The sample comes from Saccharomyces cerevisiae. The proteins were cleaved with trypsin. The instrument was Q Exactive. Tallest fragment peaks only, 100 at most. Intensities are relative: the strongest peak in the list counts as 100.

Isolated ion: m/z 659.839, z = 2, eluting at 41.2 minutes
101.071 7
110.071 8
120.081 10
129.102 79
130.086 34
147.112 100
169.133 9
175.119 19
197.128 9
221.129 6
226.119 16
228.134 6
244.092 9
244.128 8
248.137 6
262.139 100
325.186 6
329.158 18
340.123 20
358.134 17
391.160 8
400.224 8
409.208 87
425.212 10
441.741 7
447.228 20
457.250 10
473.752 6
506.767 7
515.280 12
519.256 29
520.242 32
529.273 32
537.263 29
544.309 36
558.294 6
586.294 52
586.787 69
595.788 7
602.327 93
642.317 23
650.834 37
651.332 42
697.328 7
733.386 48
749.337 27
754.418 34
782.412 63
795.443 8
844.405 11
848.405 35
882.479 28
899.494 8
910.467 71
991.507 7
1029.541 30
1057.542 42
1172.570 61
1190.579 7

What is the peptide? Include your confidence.
DGRKEPVQFDK
Assignment confidence: 0.99

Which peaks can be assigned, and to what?
imm. Q 101.071 | imm. F 120.081 | y1-H2O 129.102 | y1-NH3 130.086 | y1 147.112 | internal PV-CO 169.133 | internal PV 197.128 | internal VQ 228.134 | y2-H2O 244.128 | y2 262.139 | internal PVQ 325.186 | b3 329.158 | internal QFD 391.160 | y3 409.208 | b8-NH3++ 447.228 | b4 457.250 | y4-H2O 519.256 | y4-NH3 520.242 | b9++ 529.273 | y4 537.263 | b5 586.294 | b10++ 586.787 | y10++ 602.327 | prec-H2O++ 650.834 | prec-NH3++ 651.332 | y6 733.386 | a7 754.418 | b7 782.412 | a8 882.479 | b8 910.467 | a9 1029.541 | b9 1057.542 | b10 1172.570

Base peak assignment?
That's y1 at m/z 147.112, in other words the last residue (K), charge 1+.

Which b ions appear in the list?
b3, b4, b5, b7, b8, b9 and b10.

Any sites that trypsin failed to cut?
It contains 2, located after R3 and K4.

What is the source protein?
Ribonucleoside-diphosphate reductase large chain 1 (RNR1, P21524), residues 7 to 17; the same sequence is also encoded elsewhere (other genes: 1).